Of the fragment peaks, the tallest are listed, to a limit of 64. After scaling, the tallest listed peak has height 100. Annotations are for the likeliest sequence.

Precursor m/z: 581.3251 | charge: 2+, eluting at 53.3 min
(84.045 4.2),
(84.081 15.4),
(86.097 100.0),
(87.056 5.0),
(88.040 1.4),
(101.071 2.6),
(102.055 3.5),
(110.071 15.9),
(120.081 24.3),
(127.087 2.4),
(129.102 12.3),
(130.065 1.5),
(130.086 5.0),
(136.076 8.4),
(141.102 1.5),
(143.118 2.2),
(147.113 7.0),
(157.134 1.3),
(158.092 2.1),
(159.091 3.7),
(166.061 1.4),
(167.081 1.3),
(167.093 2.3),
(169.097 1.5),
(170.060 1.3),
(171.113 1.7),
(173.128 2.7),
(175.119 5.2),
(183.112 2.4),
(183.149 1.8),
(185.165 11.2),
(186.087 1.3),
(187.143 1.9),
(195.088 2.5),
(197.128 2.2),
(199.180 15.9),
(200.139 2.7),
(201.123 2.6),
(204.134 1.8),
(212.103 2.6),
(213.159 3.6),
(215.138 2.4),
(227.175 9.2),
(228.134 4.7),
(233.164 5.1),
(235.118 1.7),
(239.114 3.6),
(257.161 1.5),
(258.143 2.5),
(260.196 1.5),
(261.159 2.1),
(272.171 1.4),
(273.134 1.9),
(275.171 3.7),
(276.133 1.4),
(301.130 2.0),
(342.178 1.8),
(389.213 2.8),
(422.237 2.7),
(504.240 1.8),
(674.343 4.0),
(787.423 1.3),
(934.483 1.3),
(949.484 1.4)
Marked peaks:
147.113: y1
275.171: y2
422.237: y3
949.484: y7
213.159: b2
129.102: y1-H2O
130.086: y1-NH3
257.161: y2-H2O
258.143: y2-NH3
185.165: a2
200.139: internal LN-CO
228.134: internal LN
273.134: internal NW-CO
276.133: internal FQ
301.130: internal NW
342.178: internal NIN
84.045: immonium Q-NH3
84.081: immonium K-NH3
86.097: immonium L/I
87.056: immonium N
101.071: immonium Q
120.081: immonium F
159.091: immonium W
Candidate sequences:
1) VLNINWFQK	95%
Mods: none | Mass error: +1.2 ppm | Intensity explained: 63% | Observed mass: 1160.636 Da | Residues whose order the peaks leave open: V1-L2, N3-W6

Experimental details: Proteolytic enzyme: trypsin. Peptides were fragmented with HCD.